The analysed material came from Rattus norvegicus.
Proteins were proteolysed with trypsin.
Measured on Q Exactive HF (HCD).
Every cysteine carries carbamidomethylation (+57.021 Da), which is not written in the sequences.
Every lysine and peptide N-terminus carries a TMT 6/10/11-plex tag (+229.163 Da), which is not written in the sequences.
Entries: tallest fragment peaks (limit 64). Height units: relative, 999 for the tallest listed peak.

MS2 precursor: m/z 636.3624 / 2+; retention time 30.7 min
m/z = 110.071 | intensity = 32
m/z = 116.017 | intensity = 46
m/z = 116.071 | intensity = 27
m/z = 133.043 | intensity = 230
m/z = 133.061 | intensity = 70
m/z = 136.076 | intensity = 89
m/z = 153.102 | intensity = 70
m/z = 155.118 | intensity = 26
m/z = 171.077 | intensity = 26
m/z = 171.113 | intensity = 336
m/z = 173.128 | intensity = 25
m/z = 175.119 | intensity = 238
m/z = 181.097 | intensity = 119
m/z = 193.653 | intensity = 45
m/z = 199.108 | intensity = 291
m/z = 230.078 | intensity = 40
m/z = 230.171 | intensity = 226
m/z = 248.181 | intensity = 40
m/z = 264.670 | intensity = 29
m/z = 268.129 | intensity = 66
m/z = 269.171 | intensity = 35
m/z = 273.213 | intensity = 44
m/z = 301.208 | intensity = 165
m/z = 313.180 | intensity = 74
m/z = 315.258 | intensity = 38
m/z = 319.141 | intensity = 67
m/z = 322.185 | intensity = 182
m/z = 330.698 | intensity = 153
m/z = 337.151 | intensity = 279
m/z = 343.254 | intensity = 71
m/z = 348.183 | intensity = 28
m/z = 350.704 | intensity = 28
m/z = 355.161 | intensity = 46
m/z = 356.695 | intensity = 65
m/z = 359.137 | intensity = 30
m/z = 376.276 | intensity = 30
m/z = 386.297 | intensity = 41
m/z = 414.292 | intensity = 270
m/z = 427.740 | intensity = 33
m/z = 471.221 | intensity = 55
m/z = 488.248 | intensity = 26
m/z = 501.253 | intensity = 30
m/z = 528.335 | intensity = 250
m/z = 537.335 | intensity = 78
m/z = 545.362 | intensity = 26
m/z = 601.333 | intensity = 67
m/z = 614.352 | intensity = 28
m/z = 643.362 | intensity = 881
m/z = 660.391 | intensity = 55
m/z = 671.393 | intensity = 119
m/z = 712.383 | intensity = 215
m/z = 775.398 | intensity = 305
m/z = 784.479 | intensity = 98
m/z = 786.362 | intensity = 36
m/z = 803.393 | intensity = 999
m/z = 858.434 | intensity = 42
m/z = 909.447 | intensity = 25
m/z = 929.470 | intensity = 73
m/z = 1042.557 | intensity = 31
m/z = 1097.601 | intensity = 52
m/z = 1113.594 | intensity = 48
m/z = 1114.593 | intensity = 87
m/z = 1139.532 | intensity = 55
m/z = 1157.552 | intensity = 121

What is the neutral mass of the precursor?
The value is 1270.710 Da, the product of (m/z − 1.00728) and 2.

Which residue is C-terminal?
Arginine, written R.

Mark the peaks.
y1 +R 175.119, y4 +PTD 488.248, y5 +L 601.333, y8 +GAE 858.434, y9 +A 929.470, b1 +L 343.254, b2 +A 414.292, b5 +GAE 671.393, b6 +L 784.479, b9 +PTD 1097.601, y4-NH3 471.221, a1 315.258, a2 386.297, cleaved tag 230.171

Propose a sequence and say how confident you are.
LAGAELPTDR
Posterior probability: 99%